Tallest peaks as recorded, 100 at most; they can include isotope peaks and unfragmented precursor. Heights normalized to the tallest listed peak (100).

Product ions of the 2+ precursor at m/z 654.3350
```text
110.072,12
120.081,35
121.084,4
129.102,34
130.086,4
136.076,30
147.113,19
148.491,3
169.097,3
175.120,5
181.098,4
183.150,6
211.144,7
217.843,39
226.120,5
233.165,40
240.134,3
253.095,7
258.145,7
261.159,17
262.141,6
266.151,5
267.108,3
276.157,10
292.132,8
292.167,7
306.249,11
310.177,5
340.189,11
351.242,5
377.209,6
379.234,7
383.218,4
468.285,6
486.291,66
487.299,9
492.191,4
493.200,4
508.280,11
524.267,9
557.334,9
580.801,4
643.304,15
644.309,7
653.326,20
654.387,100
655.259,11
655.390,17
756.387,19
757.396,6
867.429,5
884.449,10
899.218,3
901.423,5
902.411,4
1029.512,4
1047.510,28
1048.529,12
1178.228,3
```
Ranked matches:
- FLYQLHETEK 0.99
PTMs: none | Formula: C61H90N14O18 | Theoretical neutral mass: 1306.6558 Da | Precursor mass error: -0.2 ppm | Matched intensity: 44% | Bond coverage: 8 of 9 | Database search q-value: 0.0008 | Protein: U5 small nuclear ribonucleoprotein 200 kDa helicase (Snrnp200, Q6P4T2) | Position in protein: 359-368 | Measured neutral mass: 1306.655 Da | Order taken from the database: H6-E7
Fragment ions: imm H = 110.072, imm F = 120.081, imm F isotope = 121.084, y(1)-H2O = 129.102, y(1)-NH3 = 130.086, imm Y = 136.076, y(1) = 147.113, a(2) = 233.165, y(2)-H2O = 258.145, b(2) = 261.159, internal-HE = 267.108, y(2) = 276.157, internal-YQ = 292.132, y(3) = 377.209, y(8)++ = 524.267, y(9)++ = 580.801, y(5) = 643.304, y(5) isotope = 644.309, y(6) = 756.387, y(6) isotope = 757.396, y(7)-NH3 = 867.429, y(7) = 884.449, y(8)-H2O = 1029.512, y(8) = 1047.510

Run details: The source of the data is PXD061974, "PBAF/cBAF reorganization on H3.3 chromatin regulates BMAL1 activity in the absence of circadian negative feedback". Organism: Mus musculus. The sample: material: liver nuclei (MNase-digested chromatin extract); genotype: FLAG-HA-H3.3A heterozygous; treatment: native anti-HA pull-down (bait FLAG-HA-H3.3A nucleosomes); time: CT20; setting: constant darkness after 12 h light-dark entrainment. Digestion was done with trypsin. MS used: Q Exactive HF.